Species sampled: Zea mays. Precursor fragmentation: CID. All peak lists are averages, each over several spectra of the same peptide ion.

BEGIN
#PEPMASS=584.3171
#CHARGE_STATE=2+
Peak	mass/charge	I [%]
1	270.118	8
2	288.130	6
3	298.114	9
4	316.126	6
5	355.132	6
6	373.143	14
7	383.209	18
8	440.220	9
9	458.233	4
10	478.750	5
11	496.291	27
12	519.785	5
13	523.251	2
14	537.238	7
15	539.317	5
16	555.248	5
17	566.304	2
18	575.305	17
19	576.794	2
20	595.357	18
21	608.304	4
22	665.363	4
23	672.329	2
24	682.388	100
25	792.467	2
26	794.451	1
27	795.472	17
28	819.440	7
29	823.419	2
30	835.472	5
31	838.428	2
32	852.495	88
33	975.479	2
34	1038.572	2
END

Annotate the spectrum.
682.388 y6, 852.495 y8, 496.291 y4, 383.209 y3, 595.357 y5, 795.472 y7, 575.305 precursor-H2O^2, 373.143 b3, 298.114 b2-H2O, 316.126 b2, 288.130 a2, 355.132 b3-H2O, 835.472 y8-NH3, 555.248 b5-H2O, 519.785 y9^2, 665.363 y6-NH3, 838.428 b8-H2O, 1038.572 y9, 975.479 b9-H2O, 672.329 b6

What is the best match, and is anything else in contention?
1) EWGISVIAHR (0.99)

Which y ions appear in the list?
y3, y4, y5, y6, y7, y8 and y9.

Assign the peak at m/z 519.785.
m/z 519.785, ion y9^2, the last 9 residues (WGISVIAHR), charge 2+.

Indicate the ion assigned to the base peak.
m/z: 682.388 | Ion: y6 | Description: the last 6 residues (SVIAHR), charge 1+